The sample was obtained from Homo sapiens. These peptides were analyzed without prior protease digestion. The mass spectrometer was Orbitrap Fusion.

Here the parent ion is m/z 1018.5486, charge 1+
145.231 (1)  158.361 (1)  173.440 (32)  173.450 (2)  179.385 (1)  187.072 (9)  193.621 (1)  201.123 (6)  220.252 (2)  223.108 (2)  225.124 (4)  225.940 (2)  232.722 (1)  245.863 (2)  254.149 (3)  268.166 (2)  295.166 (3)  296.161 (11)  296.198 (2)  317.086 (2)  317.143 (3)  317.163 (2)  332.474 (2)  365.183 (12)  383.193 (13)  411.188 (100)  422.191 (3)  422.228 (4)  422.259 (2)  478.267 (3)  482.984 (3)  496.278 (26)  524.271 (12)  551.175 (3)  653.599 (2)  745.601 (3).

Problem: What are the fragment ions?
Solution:
187.072,int(AD)
201.123,int(IS)
225.124,b(2)
268.166,a(3)
295.166,y(2)
296.161,b(3)
383.193,a(4)
411.188,b(4)
496.278,a(5)
524.271,b(5)

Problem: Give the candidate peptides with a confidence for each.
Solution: (-17.03)-QLADIISYL (prob. 0.95)

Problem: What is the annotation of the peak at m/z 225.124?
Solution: The peak at m/z 225.124 is b(2): the first 2 residues (QL), charge 1+.